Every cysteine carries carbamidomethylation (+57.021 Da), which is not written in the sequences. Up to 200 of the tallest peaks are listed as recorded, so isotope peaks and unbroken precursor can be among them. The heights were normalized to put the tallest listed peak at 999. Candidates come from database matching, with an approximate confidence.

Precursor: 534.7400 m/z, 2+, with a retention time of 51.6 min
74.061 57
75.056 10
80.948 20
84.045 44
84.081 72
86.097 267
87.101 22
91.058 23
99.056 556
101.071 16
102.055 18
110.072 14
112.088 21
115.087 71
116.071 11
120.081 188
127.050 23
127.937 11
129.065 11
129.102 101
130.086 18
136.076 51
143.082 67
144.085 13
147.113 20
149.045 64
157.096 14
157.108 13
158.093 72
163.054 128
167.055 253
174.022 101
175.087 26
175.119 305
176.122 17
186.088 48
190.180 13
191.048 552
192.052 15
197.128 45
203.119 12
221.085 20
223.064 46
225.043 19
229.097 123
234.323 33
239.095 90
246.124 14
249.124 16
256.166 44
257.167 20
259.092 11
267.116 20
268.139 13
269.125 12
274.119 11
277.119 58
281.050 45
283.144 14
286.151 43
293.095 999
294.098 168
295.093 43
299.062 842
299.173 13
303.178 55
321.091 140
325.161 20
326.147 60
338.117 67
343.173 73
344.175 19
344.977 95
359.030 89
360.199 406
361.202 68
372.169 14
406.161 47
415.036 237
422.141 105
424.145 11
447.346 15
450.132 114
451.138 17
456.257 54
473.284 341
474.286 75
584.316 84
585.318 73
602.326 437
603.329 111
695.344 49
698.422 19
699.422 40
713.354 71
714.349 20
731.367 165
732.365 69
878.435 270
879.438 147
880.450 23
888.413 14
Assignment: (carb)-M(ox)FEELGQR (90%)
Chemical formula: C44H69N13O16S
Error: -4.8 ppm
From protein: Heat shock protein 105 kDa (HSPH1, Q92598)
Organism: Homo sapiens
Precursor neutral mass: 1067.465 Da
Residues the ladder does not order: none
Peak annotations:
84.045 imm(E-H2O)
86.097 imm(L/I)
87.101 imm(L/I) M+1
101.071 imm(Q)
102.055 imm(E)
112.088 imm(R-NH3)
120.081 imm(F)
157.108 y1-H2O
158.093 y1-NH3
163.054 a1
175.119 y1
176.122 y1 M+1
191.048 b1
192.052 b1 M+1
274.119 b2-CH4SO
286.151 y2-NH3
299.173 LGQ internal
303.178 y2
338.117 b2
343.173 y3-NH3
344.175 y3-NH3 M+1
360.199 y3
361.202 y3 M+1
406.161 FEE internal
456.257 y4-NH3
473.284 y4
474.286 y4 M+1
584.316 y5-H2O
602.326 y5
603.329 y5 M+1
713.354 y6-H2O
731.367 y6
732.365 y6 M+1
878.435 y7
879.438 y7 M+1

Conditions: In terms of species, the sample is from Homo sapiens. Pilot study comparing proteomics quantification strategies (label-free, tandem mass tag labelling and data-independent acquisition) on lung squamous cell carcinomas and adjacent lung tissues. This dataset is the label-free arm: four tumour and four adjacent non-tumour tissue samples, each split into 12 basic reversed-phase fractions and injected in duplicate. Recorded for this sample: material: lung tissue; clinical group: lung squamous cell carcinoma tumor; method: label-free LC-MS/MS, Q Exactive, basic reversed-phase fractionation; fraction: bRPLC fraction 10. Proteins were digested with trypsin. Fragmented using HCD.